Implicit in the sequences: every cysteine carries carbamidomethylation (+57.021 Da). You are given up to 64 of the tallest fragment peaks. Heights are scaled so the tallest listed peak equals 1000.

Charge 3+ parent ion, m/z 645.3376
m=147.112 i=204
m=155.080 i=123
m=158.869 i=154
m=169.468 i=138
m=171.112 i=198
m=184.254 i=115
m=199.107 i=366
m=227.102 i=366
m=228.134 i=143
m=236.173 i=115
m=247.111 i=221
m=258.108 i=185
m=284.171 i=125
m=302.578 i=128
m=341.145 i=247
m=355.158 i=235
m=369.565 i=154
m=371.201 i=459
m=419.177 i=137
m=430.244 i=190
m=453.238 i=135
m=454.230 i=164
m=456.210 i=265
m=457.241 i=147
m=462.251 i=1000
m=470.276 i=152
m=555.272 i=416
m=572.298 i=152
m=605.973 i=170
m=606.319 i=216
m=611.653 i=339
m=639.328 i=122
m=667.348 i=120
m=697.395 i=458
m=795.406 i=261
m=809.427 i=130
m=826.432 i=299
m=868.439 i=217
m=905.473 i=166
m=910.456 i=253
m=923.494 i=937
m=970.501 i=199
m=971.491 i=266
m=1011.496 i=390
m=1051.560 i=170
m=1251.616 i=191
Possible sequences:
- TPEQVKAEGAPENLVSHK (confident, 99%)
Chemical formula: C83H136N24O29
Precursor error: +0.2 ppm
Matched intensity: 74%
Bond coverage: 13 of 17
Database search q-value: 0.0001
Source protein: Glucose-6-phosphate isomerase (ASPBRDRAFT_43188, A0A1L9UJF7)
Organism: Aspergillus brasiliensis
Precursor neutral mass: 1932.991 Da
Annotated peaks: 147.112 [y1+], 284.171 [y2+], 371.201 [y3+], 470.276 [y4+], 697.395 [y6+], 826.432 [y7+], 923.494 [y8+], 462.251 [y8++], 1051.560 [y10+], 1251.616 [y12+], 868.439 [y16++], 611.653 [y17+++], 199.107 [b2+], 456.210 [b4+], 555.272 [b5+], 1011.496 [b10+], 453.238 [y4-NH3+], 809.427 [y7-NH3+], 905.473 [y8-H2O+], 795.406 [y15-NH3++], 171.112 [a2+], 639.328 [prec-H2O+++], 227.102 [internal PE], 228.134 [internal QV], 258.108 [internal EQ], 341.145 [internal PEN], 355.158 [internal PEQ], 454.230 [internal PEQV]

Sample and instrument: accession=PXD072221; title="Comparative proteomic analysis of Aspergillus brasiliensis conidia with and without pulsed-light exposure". The sample material stems from Aspergillus brasiliensis CBS 101740. Sample conditions: strain: CBS 101740; material: conidia; treatment: pulsed light; dose: 1.24 J/cm2. Digest: trypsin. Data were collected on Q Exactive HF.